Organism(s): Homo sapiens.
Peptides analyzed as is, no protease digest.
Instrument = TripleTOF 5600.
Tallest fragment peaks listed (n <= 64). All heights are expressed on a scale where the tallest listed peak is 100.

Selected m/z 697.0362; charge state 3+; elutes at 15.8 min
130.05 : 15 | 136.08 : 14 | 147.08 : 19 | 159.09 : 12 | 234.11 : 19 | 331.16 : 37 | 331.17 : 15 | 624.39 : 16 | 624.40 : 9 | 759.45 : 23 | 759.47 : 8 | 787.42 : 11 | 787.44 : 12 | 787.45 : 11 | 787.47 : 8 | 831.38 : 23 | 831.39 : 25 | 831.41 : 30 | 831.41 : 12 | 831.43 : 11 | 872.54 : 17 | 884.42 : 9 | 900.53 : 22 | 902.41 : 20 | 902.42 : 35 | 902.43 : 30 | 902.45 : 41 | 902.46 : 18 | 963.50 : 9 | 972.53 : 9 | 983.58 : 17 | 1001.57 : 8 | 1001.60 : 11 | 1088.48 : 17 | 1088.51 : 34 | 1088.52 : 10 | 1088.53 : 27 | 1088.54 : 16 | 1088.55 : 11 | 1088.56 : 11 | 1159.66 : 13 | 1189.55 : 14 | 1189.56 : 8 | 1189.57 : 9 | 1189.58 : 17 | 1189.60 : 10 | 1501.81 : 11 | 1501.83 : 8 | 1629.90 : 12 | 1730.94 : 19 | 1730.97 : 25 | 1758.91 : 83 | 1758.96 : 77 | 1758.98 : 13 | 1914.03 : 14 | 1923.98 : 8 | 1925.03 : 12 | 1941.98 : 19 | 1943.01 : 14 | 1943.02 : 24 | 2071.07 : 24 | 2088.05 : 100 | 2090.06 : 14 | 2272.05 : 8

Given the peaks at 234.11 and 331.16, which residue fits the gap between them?
The gap is 97.05, which matches proline (P), residue mass 97.05.

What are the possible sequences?
LPREKYLTWASRQEPSQ (almost certain, 99%)

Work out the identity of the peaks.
[(147.08, "y1+"), (234.11, "y2+"), (331.16, "y3+"), (831.39, "y7+"), (902.43, "y8+"), (1088.51, "y9+"), (1189.56, "y10+"), (624.39, "b5+"), (787.44, "b6+"), (900.53, "b7+"), (1001.57, "b8+"), (1501.83, "b12+"), (1629.90, "b13+"), (1758.91, "b14+"), (1943.01, "b16+"), (130.05, "y1-NH3+"), (884.42, "y8-H2O+"), (983.58, "b8-H2O+"), (1925.03, "b16-H2O+"), (963.50, "b16-NH3++"), (759.45, "a6+"), (872.54, "a7+"), (1730.94, "a14+"), (159.09, "immonium W")]

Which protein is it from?
Immunoglobulin alpha-2 heavy chain (P0DOX2), residues 373 to 389; it is shared, with other genes numbering 2.